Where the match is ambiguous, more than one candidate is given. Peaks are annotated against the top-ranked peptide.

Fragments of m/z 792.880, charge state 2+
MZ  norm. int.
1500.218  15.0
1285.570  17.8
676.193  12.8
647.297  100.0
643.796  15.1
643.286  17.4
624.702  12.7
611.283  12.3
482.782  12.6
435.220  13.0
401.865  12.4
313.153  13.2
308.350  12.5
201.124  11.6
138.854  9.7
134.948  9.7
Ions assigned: 201.12 (b2+ +IS), 435.22 (b4+ +FS), 647.30 (b6+ +DP)
Peptide: ISFSDPDVTNSQFK 60%
Neutral mass: 1583.745 Da

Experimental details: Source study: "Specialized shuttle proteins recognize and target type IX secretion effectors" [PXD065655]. The sample derives from Flavobacterium johnsoniae. Experimental condition: strain: CJ1827 (streptomycin-resistant derivative of ATCC 17061); material: cell lysate; medium: Casitone Yeast Extract (CYE); extract: anti-GFP co-immunoprecipitation after DSSO cross-linking. Digestion protease: trypsin. The peptides were measured on Q Exactive Plus. Note that fragments of known charge are reported as if singly charged.